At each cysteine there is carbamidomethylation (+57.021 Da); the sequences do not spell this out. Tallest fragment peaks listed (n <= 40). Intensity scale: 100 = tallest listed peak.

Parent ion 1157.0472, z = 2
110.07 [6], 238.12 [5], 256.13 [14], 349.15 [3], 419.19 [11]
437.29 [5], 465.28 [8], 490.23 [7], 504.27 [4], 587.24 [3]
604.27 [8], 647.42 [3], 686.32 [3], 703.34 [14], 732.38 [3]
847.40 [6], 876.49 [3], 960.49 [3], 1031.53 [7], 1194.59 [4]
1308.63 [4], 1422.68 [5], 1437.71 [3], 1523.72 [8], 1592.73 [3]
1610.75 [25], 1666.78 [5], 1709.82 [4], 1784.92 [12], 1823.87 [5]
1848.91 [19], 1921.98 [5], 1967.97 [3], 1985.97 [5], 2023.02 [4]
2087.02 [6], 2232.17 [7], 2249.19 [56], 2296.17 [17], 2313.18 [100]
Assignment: (ac)-VNYANVSTNNYALDEVEEVK
Estimated probability: 65%
Neutral mass: 2312.080 Da
Peak assignments: b2-H2O+ (238.12), b2+ (256.13), int. NYA (349.15), b3+ (419.19), b4+ (490.23), y4+ (504.27), b5-NH3+ (587.24), b5+ (604.27), b6-NH3+ (686.32), b6+ (703.34), y6+ (732.38), y7+ (847.40), y8+ (960.49), y9+ (1031.53), y10+ (1194.59), y11+ (1308.63), y12+ (1422.68), y13+ (1523.72), y14-H2O+ (1592.73), y14+ (1610.75), y15+ (1709.82), y16+ (1823.87)

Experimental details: The origin of the sample is Nicotiana benthamiana. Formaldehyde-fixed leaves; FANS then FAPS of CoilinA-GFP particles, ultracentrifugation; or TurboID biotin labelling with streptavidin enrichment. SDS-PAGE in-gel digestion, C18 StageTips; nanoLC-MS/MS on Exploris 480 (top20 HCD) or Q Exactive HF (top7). The proteins were cleaved with trypsin. Peaks come from MaxQuant's processed lists, in which most multiply charged fragments are given as 1+.